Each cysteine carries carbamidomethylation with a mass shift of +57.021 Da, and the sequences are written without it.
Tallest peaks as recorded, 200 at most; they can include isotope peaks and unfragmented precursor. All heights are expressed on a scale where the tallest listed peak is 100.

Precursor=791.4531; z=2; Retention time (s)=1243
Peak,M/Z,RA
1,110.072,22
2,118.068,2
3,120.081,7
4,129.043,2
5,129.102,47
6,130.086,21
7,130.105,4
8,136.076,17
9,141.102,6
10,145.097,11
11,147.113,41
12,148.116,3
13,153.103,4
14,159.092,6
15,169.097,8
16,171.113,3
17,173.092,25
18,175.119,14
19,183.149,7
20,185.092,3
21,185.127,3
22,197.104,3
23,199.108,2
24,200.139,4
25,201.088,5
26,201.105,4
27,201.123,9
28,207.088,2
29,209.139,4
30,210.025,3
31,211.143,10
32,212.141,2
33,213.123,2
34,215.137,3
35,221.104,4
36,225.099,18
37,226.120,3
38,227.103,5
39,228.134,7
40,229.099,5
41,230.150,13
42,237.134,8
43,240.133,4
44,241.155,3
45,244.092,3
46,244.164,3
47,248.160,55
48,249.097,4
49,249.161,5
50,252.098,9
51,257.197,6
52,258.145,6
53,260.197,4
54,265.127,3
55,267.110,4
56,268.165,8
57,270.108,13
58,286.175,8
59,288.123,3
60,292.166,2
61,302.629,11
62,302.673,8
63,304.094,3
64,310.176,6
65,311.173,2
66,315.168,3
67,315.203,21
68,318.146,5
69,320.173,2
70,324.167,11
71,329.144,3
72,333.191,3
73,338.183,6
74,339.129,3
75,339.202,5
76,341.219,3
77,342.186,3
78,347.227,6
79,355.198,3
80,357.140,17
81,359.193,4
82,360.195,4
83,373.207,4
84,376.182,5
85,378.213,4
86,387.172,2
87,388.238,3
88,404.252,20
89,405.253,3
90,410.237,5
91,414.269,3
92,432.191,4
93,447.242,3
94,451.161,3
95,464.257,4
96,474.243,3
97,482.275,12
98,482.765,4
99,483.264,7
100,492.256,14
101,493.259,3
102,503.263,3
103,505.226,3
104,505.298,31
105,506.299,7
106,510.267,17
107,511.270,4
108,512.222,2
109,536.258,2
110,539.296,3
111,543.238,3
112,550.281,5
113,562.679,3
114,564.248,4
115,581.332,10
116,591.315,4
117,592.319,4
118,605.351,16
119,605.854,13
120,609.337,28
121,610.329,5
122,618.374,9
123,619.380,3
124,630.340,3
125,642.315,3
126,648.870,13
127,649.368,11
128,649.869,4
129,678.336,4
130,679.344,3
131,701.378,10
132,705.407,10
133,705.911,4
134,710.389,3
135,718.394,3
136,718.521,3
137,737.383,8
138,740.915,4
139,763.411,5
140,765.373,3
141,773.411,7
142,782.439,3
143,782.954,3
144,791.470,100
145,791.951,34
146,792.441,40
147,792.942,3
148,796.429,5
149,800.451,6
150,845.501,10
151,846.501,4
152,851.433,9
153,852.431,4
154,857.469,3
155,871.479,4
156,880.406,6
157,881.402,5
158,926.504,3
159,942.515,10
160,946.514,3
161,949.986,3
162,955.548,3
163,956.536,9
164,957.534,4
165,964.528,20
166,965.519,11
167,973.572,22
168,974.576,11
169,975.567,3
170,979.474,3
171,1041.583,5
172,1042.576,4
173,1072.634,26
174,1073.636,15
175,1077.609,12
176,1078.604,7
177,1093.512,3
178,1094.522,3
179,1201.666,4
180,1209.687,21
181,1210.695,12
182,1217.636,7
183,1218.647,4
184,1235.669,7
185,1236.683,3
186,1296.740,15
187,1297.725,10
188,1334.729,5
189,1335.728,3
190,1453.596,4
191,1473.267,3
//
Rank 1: TAISHVQNLITGVTK
Confidence in the match: 99%
Mods: none | Elemental formula: C69H120N20O22 | Calculated monoisotopic mass: 1580.8886 Da | Bond coverage: 14 of 14 | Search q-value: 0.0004 | Observed mass: 1580.892 Da
Peak annotations: 110.072 is immonium H, 129.102 is y1-H2O, 130.086 is y1-NH3, 130.105 is y1-H2O M+1, 145.097 is a2, 147.113 is y1, 148.116 is y1 M+1, 173.092 is b2, 185.127 is int(AI), 197.104 is int(SH-CO), 200.139 is int(VQ-CO), 201.123 is int(IS), 207.088 is int(SH-H2O), 209.139 is int(HV-CO), 215.137 is int(IT), 225.099 is int(SH), 228.134 is int(VQ), 230.150 is y2-H2O, 237.134 is int(HV), 240.133 is int(TGV-H2O), 248.160 is y2, 249.161 is y2 M+1, 258.145 is int(TGV), 268.165 is b3-H2O, 286.175 is b3, 320.173 is int(ISH-H2O), 324.167 is int(SHV), 338.183 is int(ISH), 341.219 is int(NLI), 347.227 is y3, 355.198 is b4-H2O, 359.193 is int(TGVT), 373.207 is b4, 404.252 is y4, 405.253 is y4 M+1, 474.243 is b9-NH3++, 482.765 is b9++, 492.256 is b5-H2O, 493.259 is b5-H2O M+1, 505.298 is y5, 506.299 is y5 M+1, 510.267 is b5, 511.270 is b5 M+1, 539.296 is b10++, 591.315 is b6-H2O, 605.351 is y11++, 605.854 is y11++ M+1, 609.337 is b6, 618.374 is y6, 619.380 is y6 M+1, 648.870 is y12++, 649.368 is y12++ M+1, 649.869 is y12++ M+2, 705.407 is y13++, 705.911 is y13++ M+1, 718.394 is b14++, 737.383 is b7, 740.915 is y14++, 782.439 is precursor-H2O++, 845.501 is y8, 846.501 is y8 M+1, 851.433 is b8, 852.431 is b8 M+1, 946.514 is b9-H2O, 955.548 is y9-H2O, 956.536 is y9-NH3, 957.534 is y9-NH3 M+1, 964.528 is b9, 973.572 is y9, 974.576 is y9 M+1, 1072.634 is y10, 1073.636 is y10 M+1, 1077.609 is b10, 1078.604 is b10 M+1, 1209.687 is y11, 1210.695 is y11 M+1, 1235.669 is b12, 1296.740 is y12, 1334.729 is b13, 1335.728 is b13 M+1

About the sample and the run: The sample was prepared from Brachypodium distachyon. Sample conditions: material: leaf; health: healthy; extract: co-immunoprecipitation eluate, in-gel trypsin digest. Proteolysis: trypsin. Spectra from Q Exactive HF, fragmentation method HCD.